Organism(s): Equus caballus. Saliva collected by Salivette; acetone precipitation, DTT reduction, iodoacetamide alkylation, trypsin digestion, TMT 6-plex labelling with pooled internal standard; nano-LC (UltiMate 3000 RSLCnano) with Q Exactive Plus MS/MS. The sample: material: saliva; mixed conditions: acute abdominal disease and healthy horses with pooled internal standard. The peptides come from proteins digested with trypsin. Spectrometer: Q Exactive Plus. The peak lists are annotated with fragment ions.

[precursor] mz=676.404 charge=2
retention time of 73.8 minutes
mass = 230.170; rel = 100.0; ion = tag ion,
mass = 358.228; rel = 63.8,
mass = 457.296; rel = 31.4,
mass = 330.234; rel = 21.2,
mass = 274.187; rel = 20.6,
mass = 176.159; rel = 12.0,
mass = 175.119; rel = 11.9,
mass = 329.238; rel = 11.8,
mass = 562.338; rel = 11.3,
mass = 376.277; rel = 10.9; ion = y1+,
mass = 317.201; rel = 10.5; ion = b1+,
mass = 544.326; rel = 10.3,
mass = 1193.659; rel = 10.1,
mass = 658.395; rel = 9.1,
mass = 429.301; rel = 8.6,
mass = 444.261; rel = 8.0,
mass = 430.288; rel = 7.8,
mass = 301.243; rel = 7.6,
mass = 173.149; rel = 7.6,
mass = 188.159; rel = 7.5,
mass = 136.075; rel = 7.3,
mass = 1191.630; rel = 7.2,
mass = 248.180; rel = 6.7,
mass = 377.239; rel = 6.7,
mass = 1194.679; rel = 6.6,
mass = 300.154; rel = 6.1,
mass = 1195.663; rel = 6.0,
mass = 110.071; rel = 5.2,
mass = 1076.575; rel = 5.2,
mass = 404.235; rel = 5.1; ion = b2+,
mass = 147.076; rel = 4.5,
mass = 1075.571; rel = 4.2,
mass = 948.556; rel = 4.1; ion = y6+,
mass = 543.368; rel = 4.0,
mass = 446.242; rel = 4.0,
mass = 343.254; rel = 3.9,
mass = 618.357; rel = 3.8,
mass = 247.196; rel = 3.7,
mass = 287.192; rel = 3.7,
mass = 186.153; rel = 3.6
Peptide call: (+229.16)-SSPFTQVK(+229.16) - 30%; or other - 70%